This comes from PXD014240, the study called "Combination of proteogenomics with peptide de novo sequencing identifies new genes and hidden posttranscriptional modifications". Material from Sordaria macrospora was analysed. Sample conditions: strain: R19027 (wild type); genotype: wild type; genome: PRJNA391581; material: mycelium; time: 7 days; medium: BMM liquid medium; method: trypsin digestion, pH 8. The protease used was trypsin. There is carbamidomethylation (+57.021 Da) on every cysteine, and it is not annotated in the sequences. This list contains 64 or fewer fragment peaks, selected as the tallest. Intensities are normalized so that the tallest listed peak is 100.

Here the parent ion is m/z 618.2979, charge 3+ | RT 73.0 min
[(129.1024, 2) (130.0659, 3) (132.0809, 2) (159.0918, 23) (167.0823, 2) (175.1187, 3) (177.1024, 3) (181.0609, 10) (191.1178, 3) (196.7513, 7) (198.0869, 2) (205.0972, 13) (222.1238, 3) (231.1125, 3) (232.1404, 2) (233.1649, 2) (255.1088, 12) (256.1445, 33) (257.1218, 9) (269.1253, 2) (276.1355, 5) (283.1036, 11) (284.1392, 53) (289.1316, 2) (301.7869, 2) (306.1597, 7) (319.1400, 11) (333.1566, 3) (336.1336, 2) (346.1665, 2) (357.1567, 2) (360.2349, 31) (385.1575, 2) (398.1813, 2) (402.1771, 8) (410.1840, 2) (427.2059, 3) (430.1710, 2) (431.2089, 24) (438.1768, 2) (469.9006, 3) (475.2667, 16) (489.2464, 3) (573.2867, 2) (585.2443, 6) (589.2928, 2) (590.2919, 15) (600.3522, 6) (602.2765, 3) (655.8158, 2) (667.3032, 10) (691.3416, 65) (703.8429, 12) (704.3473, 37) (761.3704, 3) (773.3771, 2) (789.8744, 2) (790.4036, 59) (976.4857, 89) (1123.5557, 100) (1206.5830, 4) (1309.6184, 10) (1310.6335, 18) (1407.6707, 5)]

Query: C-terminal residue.
R, arginine.

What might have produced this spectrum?
GAFGNPWFWVTDDKGR
Probability correct: 98%
Runners-up: none found

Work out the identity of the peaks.
1123.56 -> y9; 976.49 -> y8; 691.34 -> y6; 790.40 -> y7; 284.14 -> int. PW; 256.14 -> int. PW-28; 360.23 -> y3; 431.21 -> int. PWF; 159.09 -> W immonium; 475.27 -> y4; 590.29 -> y5; 205.10 -> int. FG; 703.84 -> y11^2; 319.14 -> int. FGN; 1309.62 -> y10; 276.14 -> b3; 177.10 -> int. FG-28; 175.12 -> y1; 333.16 -> b4; 232.14 -> y2; 773.38 -> y7-17; 398.18 -> int. NPW; 269.13 -> int. GNP; 430.17 -> b5-17; 346.17 -> y6^2

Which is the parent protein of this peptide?
DSBA-like thioredoxin domain-containing protein (SMACR_05327, A0A8S8ZSL3), residues 206 to 221.

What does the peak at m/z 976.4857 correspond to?
That peak, m/z 976.4857, is y8: the last 8 residues (WVTDDKGR), charge 1+.

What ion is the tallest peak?
For m/z 1123.5557, the assignment is y9: the last 9 residues (FWVTDDKGR), charge 1+.

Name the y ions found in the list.
y1, y2, y3, y4, y5, y6, y7, y8, y9, y10 and y11.